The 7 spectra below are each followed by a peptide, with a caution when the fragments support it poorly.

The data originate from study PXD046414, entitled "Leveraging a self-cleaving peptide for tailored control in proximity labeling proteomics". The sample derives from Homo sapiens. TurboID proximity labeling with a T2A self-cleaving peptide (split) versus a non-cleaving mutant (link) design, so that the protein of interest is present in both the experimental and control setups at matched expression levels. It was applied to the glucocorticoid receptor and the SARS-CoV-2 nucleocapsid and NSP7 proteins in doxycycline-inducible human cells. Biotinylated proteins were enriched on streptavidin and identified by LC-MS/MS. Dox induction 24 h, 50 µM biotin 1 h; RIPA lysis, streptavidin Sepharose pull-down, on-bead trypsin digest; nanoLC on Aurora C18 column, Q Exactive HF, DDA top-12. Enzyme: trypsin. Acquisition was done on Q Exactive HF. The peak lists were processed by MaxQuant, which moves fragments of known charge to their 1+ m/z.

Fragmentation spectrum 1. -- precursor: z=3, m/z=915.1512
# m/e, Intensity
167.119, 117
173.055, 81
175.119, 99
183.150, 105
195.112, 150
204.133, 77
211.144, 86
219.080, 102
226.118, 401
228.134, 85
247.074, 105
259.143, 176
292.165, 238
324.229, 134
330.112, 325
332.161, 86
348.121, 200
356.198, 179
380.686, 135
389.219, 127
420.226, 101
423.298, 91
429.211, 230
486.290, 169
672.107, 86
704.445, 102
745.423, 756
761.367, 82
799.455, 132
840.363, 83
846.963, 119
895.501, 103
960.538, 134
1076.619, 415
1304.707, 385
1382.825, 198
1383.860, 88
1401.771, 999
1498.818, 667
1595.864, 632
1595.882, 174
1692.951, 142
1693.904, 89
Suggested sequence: DGAPQPPPPPPPPPPPMPLQLEAHLR
Confidence: 90%
Elemental formula: C127H195N33O33S | Precursor mass error: +0.1 ppm | Matched intensity: 55% | Cleavages seen: 9 of 25 | Organism: Homo sapiens | Order taken from the database: D1-G2, A3-P10, P16-M17, P18-L25
Assigned peaks:
ion	m/z
internal-PP-CO	167.119
b2	173.055
y1	175.119
internal-PL-CO	183.150
internal-PP	195.112
internal-PL	211.144
internal-PQ	226.118
internal-PPP	292.165
internal-PPPP	389.219
internal-PQPP	420.226
y15++	846.963
y16++	895.501
y9	1076.619
y11	1304.707
y12	1401.771
y13	1498.818
y14	1595.864
y15	1692.951

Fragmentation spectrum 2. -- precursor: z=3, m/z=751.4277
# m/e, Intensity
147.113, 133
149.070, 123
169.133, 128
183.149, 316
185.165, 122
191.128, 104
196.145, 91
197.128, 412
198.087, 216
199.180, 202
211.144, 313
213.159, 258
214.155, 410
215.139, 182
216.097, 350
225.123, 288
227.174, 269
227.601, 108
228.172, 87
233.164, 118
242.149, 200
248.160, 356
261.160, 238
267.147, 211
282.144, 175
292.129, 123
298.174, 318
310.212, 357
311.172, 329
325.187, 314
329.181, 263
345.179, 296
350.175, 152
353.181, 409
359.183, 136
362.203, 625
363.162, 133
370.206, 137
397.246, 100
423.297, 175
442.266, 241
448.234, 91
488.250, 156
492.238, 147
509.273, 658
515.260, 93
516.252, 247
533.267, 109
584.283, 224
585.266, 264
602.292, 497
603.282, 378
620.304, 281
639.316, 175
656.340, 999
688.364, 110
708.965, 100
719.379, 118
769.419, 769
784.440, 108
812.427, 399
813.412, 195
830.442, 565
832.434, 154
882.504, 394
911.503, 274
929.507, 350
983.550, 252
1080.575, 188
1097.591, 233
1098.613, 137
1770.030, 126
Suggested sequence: QLGAYSPIVLLNTLLFFNTK
Confidence: 99%
Elemental formula: C108H170N24O28 | Precursor mass error: -0.2 ppm | Matched intensity: 83% | Cleavages seen: 15 of 19 | Organism: Homo sapiens | Order taken from the database: Q1-L2, G3-A4, P7-I8
Assigned peaks:
ion	m/z
y1	147.113
internal-PI-CO	183.149
internal-IV-CO	185.165
internal-TL-H2O	197.128
internal-NT-H2O	198.087
internal-LL-CO	199.180
internal-PI	211.144
internal-IV	213.159
a2	214.155
internal-TL	215.139
internal-NT	216.097
b2-NH3	225.123
internal-LL	227.174
internal-LF-CO	233.164
b2	242.149
y2	248.160
internal-LF	261.160
b3-NH3	282.144
internal-GAY	292.129
internal-SPI	298.174
internal-PIV	310.212
internal-LNT-H2O	311.172
internal-LNT	329.181
y3-NH3	345.179
b4-NH3	353.181
y3	362.203
b4	370.206
internal-SPIV	397.246
internal-PIVL	423.297
internal-LLNT	442.266
y4-NH3	492.238
y4	509.273
b5-H2O	515.260
b5-NH3	516.252
b5	533.267
b6-H2O	602.292
b6-NH3	603.282
b6	620.304
y5-NH3	639.316
y5	656.340
y6	769.419
b8-H2O	812.427
b8-NH3	813.412
b8	830.442
y7	882.504
b9-H2O	911.503
b9	929.507
y8	983.550
y9-NH3	1080.575
y9	1097.591

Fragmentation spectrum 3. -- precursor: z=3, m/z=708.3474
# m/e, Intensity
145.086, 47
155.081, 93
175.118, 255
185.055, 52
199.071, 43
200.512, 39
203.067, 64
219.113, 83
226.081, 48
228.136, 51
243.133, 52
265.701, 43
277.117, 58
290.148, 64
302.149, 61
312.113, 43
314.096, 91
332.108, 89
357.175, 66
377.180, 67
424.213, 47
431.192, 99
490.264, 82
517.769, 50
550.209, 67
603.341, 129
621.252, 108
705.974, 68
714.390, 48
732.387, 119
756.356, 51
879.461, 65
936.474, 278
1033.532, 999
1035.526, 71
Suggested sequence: DSEFAAIENLPGFELLSDR
Confidence: 99%
Elemental formula: C94H143N23O33 | Precursor mass error: -0.7 ppm | Matched intensity: 85% | Cleavages seen: 13 of 18 | Organism: Homo sapiens | Order taken from the database: D1-S2, F4-A5, I7-L10
Assigned peaks:
ion	m/z
internal-PG	155.081
y1	175.118
b2-H2O	185.055
b2	203.067
internal-FA	219.113
internal-NL	228.136
internal-IE	243.133
internal-EF	277.117
y2	290.148
internal-PGF	302.149
b3-H2O	314.096
b3	332.108
internal-IEN	357.175
y3	377.180
internal-PGFE	431.192
y4	490.264
b5	550.209
y5	603.341
b6	621.252
y6-H2O	714.390
y6	732.387
y7	879.461
y8	936.474
y9	1033.532

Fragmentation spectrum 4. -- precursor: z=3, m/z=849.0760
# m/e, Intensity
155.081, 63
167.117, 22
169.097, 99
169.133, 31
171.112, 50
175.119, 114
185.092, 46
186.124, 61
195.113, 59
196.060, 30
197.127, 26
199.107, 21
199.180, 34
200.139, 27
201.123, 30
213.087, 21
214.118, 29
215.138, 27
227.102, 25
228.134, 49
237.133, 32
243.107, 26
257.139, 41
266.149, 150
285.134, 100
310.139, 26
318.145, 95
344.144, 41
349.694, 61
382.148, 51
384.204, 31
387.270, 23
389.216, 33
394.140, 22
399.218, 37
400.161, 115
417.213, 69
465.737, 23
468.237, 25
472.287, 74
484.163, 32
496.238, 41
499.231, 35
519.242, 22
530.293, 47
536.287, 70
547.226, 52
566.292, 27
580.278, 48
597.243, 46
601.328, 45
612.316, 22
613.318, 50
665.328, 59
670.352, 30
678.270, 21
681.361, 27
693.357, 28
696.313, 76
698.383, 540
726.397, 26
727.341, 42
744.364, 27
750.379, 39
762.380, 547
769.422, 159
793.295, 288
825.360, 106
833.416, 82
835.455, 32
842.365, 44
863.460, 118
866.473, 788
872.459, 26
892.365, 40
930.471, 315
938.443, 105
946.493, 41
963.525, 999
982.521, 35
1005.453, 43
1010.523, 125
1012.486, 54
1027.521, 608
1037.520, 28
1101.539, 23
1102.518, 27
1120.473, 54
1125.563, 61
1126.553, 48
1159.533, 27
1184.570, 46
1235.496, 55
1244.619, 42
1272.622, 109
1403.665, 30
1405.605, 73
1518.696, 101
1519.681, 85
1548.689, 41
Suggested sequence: LGIDDLVHFDFMDPPAPETLM(+15.99)R
Confidence: 99%
Elemental formula: C114H173N27O35S2 | Precursor mass error: +1.3 ppm | Matched intensity: 65% | Cleavages seen: 15 of 21 | Organism: Homo sapiens | Order taken from the database: L1-G2, I3-D4, D5-V7, T19-M21
Assigned peaks:
ion	m/z
b2	171.112
y1	175.119
internal-PPA	266.149
internal-DPP	310.139
internal-IDD	344.144
internal-VHF	384.204
internal-DFM	394.140
b4	399.218
internal-HFD	400.161
y7++	417.213
y8++	465.737
y4-CH4SO	472.287
b5-H2O	496.238
internal-VHFD	499.231
y4	536.287
internal-HFDF	547.226
y5-CH4SO	601.328
y5	665.328
y6-CH4SO	698.383
b7	726.397
y6-H2O	744.364
y6	762.380
y7-CH4SO	769.422
y7	833.416
b8	863.460
y8-CH4SO	866.473
y8	930.471
y9-CH4SO	963.525
b9	1010.523
y9	1027.521
b10	1125.563
b11	1272.622
b12	1403.665
b13	1518.696

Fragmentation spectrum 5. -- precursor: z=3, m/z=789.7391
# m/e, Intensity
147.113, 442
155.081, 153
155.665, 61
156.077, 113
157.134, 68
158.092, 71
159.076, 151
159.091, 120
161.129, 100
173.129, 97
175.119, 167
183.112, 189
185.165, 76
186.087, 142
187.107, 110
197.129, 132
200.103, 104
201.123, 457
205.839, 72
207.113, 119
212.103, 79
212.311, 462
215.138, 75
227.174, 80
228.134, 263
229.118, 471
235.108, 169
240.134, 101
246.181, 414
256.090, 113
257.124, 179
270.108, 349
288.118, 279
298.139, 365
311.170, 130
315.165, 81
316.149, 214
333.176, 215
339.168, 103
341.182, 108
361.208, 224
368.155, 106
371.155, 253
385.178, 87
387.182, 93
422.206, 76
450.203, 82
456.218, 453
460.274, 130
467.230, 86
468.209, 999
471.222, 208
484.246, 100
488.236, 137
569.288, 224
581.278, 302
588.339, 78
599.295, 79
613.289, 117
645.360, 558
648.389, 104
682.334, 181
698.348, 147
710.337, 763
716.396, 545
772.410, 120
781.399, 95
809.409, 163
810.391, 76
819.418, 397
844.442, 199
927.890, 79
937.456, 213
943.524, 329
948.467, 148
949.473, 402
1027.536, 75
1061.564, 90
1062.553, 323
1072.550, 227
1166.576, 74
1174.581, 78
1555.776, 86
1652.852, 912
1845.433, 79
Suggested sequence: ATDLSVQPPSADLEVQAGQVDVK
Confidence: 99%
Elemental formula: C101H167N27O38 | Precursor mass error: -0.4 ppm | Matched intensity: 43% | Cleavages seen: 14 of 22 | Organism: Homo sapiens | Order taken from the database: A1-D3, L4-S5, V6-Q7, P9-L13
Assigned peaks:
ion	m/z
y1	147.113
b2-H2O	155.081
y2	246.181
internal-QAG	257.124
b3-H2O	270.108
b3	288.118
internal-DLS-H2O	298.139
internal-SVQ	315.165
internal-DLS	316.149
y3	361.208
internal-PSAD	371.155
y4	460.274
internal-PPSAD	468.209
b5	488.236
b6-H2O	569.288
y5	588.339
y6	645.360
b7-NH3	698.348
y7	716.396
y8	844.442
y9	943.524
y10	1072.550
y15	1555.776
y16	1652.852

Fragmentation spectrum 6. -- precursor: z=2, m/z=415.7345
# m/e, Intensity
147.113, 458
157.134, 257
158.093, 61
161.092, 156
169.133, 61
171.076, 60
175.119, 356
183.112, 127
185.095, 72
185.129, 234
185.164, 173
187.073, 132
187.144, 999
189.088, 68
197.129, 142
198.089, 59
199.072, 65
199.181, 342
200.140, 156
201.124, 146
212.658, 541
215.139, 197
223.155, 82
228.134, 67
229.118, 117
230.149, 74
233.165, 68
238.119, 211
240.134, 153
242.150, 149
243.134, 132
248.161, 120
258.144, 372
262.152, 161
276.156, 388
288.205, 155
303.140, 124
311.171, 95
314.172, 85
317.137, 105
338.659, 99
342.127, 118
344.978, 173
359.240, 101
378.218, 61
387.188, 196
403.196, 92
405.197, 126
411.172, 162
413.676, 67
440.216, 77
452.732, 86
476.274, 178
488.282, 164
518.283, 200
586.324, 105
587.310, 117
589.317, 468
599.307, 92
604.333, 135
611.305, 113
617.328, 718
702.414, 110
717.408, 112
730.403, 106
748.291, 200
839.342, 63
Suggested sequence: GALALEEK
Confidence: 95%
Elemental formula: C36H63N9O13 | Precursor mass error: -0.1 ppm | Matched intensity: 21% | Cleavages seen: 5 of 7 | Organism: Homo sapiens | Order taken from the database: G1-L3
Assigned peaks:
ion	m/z
y1	147.113
b3	242.150
y2-H2O	258.144
y2	276.156
internal-ALE	314.172
y7-H2O++	378.218
y3-H2O	387.188
y3	405.197
y4	518.283
y5	589.317

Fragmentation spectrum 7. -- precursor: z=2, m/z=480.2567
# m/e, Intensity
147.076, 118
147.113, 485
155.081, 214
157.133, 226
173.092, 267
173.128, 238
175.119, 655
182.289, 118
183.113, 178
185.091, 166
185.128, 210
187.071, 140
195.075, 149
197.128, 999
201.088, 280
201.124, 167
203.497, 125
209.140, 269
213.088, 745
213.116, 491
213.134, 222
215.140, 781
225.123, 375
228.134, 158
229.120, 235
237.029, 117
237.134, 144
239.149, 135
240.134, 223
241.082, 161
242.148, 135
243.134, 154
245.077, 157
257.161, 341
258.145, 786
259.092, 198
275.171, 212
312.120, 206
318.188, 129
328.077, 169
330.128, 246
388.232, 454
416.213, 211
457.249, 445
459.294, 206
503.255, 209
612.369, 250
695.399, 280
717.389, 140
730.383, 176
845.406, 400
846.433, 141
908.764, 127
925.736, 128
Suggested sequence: LEEEALQK
Confidence: 75%
Assigned peaks:
ion	m/z
y1	147.113
a2	215.140
b2-H2O	225.123
b2	243.134
y2-H2O	257.161
y2-NH3	258.145
y2	275.171
internal-EEA-H2O	312.120
internal-EEA	330.128
y4	459.294
y6	717.389
y7	846.433